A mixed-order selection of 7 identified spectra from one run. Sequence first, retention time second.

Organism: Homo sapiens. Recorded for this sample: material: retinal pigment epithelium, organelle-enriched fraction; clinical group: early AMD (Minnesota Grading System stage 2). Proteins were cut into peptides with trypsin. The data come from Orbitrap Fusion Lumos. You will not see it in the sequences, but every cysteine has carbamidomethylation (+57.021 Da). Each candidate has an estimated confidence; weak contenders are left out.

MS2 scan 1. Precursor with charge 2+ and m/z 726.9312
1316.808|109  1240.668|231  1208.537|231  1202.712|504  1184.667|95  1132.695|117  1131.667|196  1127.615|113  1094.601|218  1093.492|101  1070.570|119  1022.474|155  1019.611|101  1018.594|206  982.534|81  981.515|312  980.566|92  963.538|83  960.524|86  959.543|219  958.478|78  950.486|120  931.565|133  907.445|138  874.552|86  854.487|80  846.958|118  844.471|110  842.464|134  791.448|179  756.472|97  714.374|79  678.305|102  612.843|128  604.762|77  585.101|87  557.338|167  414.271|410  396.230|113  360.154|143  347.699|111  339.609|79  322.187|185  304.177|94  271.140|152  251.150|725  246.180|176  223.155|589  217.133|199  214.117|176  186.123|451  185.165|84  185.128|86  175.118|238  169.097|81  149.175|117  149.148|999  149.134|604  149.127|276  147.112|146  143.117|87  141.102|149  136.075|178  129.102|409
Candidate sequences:
1. HLALSGPTFGIIVK, very strong
Ions assigned: 147.112 y1+ | 246.180 y2+ | 874.552 y8+ | 931.565 y9+ | 1018.594 y10+ | 1131.667 y11+ | 1202.712 y12+ | 251.150 b2+ | 322.187 b3+ | 981.515 b10+ | 1094.601 b11+ | 129.102 y1-H2O+ | 557.338 y11-H2O++ | 304.177 b3-H2O+ | 223.155 a2+
Looks chimeric with: NVGLDIEAEVPAVK, 2+, precursor 727.40. Ions: 214.117 b2+ | 271.140 b3+ | 414.271 y4+ | 842.464 y8+ | 1070.570 y10+
Recorded at 94.5 min

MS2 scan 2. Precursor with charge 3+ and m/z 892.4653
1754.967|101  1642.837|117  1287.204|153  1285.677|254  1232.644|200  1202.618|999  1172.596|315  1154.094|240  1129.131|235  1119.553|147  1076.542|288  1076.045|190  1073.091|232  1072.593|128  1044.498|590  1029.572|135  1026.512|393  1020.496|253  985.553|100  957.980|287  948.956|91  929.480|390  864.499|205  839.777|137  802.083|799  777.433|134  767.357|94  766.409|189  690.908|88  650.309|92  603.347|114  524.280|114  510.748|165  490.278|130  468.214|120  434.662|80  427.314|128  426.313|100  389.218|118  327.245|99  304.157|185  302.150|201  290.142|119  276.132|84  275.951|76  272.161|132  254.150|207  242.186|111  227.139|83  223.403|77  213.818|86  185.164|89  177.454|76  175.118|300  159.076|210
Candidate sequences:
1. SALPGVVHCLQEVLKDYYTLVDR, very strong
Ions assigned: 175.118 y1+ | 290.142 y2+ | 389.218 y3+ | 603.347 y5+ | 766.409 y6+ | 929.480 y7+ | 1044.498 y8+ | 1172.596 y9+ | 1285.677 y10+ | 957.980 y15++ | 1026.512 y16++ | 1076.045 y17++ | 1154.094 y19++ | 1202.618 y20++ | 802.083 y20+++ | 839.777 y21+++ | 159.076 b2+ | 272.161 b3+ | 254.150 b3-H2O+ | 242.186 internal-LK | 490.278 internal-PGVVH | 650.309 internal-PGVVHC | 1076.542 y17++ M+1
Recorded at 141.9 min

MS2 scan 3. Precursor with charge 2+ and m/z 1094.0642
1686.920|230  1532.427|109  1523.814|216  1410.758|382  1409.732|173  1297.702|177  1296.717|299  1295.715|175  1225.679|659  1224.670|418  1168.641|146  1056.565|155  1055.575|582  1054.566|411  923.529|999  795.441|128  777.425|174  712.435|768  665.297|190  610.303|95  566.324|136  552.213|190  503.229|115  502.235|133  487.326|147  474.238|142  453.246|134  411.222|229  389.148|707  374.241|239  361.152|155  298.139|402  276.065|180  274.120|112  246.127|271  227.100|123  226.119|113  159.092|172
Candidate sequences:
1. LDCIYLNAGIMPNPQLNIK, very strong
Ions assigned: 374.241 y3+ | 487.326 y4+ | 712.435 y6+ | 923.529 y8+ | 1054.566 y9+ | 1224.670 y11+ | 1295.715 y12+ | 1409.732 y13+ | 389.148 b3+ | 502.235 b4+ | 665.297 b5+ | 361.152 a3+ | 474.238 a4+ | 226.119 internal-PQ | 246.127 internal-CI-CO | 274.120 internal-CI | 276.065 internal-DC | 453.246 internal-NPQL | 552.213 internal-DCIY
Recorded at 126.4 min

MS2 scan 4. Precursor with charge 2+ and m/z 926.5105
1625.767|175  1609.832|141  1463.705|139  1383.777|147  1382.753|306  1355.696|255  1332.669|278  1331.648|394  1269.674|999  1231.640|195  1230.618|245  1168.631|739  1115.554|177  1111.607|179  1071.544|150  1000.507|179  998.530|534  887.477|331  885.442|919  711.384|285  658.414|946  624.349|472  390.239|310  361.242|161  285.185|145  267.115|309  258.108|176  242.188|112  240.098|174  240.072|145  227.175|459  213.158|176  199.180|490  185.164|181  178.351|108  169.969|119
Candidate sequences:
1. LVEQLTGLISSSPGPPTR, very strong
Ions assigned: 624.349 y6+ | 711.384 y7+ | 885.442 y9+ | 998.530 y10+ | 1111.607 y11+ | 1168.631 y12+ | 1269.674 y13+ | 213.158 b2+ | 1382.753 b14+ | 185.164 a2+ | 199.180 internal-LI-CO | 227.175 internal-LI | 240.098 internal-EQ-H2O | 258.108 internal-EQ
Recorded at 101.3 min

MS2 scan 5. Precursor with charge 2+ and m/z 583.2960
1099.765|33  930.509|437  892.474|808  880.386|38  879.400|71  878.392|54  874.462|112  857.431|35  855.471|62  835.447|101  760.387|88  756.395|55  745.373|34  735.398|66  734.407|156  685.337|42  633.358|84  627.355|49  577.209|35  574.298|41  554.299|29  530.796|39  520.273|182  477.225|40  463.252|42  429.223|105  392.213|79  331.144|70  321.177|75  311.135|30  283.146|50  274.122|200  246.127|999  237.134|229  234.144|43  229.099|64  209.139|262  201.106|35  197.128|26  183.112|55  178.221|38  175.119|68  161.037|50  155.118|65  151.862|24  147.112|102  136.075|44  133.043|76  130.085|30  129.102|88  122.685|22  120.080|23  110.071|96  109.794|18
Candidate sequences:
1. CIGTTLGAASSK, very strong
Ions assigned: 147.112 y1+ | 234.144 y2+ | 321.177 y3+ | 392.213 y4+ | 463.252 y5+ | 520.273 y6+ | 633.358 y7+ | 734.407 y8+ | 835.447 y9+ | 892.474 y10+ | 274.122 b2+ | 331.144 b3+ | 129.102 y1-H2O+ | 130.085 y1-NH3+ | 874.462 y10-H2O+ | 685.337 b7-H2O+ | 133.043 a1+ | 246.127 a2+ | 574.298 prec-H2O++
Recorded at 31.9 min

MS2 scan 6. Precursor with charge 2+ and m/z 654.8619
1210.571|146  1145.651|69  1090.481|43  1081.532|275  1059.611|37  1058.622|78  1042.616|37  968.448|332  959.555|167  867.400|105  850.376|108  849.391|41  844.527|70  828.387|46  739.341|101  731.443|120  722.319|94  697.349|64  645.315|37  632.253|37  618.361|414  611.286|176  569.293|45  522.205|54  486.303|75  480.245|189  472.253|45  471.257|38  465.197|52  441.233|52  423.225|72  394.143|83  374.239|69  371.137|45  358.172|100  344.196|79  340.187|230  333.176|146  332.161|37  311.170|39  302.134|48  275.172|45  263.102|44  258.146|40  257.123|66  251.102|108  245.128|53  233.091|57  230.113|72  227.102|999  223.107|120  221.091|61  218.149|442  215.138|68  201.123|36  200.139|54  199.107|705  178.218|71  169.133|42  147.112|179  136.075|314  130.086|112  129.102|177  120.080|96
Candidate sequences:
1. YSVDLLPFVQK, very strong
Ions assigned: 147.112 y1+ | 275.172 y2+ | 374.239 y3+ | 618.361 y5+ | 731.443 y6+ | 844.527 y7+ | 959.555 y8+ | 1058.622 y9+ | 1145.651 y10+ | 251.102 b2+ | 465.197 b4+ | 129.102 y1-H2O+ | 130.086 y1-NH3+ | 258.146 y2-NH3+ | 233.091 b2-H2O+ | 332.161 b3-H2O+ | 223.107 a2+ | 302.134 internal-SVD | 344.196 internal-PFV | 472.253 internal-PFVQ | 120.080 imm. F | 136.075 imm. Y
Recorded at 119.8 min

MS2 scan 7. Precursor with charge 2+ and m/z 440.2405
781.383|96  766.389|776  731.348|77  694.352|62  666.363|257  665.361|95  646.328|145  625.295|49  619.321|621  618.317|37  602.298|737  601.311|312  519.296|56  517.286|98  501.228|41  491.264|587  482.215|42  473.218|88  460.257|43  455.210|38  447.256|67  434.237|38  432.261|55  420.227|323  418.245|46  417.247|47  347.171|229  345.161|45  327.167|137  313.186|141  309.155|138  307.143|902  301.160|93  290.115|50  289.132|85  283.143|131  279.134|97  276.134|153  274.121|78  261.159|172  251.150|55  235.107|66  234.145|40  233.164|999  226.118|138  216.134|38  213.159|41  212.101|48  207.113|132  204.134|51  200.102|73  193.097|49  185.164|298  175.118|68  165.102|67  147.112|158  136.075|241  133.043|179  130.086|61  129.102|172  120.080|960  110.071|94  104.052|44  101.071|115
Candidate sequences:
1. IFQALCK, very strong
Ions assigned: 147.112 y1+ | 307.143 y2+ | 420.227 y3+ | 491.264 y4+ | 619.321 y5+ | 766.389 y6+ | 261.159 b2+ | 460.257 b4+ | 129.102 y1-H2O+ | 130.086 y1-NH3+ | 289.132 y2-H2O+ | 290.115 y2-NH3+ | 602.298 y5-NH3+ | 233.164 a2+ | 432.261 a4+ | 200.102 internal-QA | 274.121 internal-LC | 276.134 internal-FQ | 313.186 internal-QAL | 345.161 internal-ALC | 347.171 internal-FQA | 473.218 internal-QALC | 101.071 imm. Q | 120.080 imm. F | 133.043 imm. C(cam)
Recorded at 41.8 min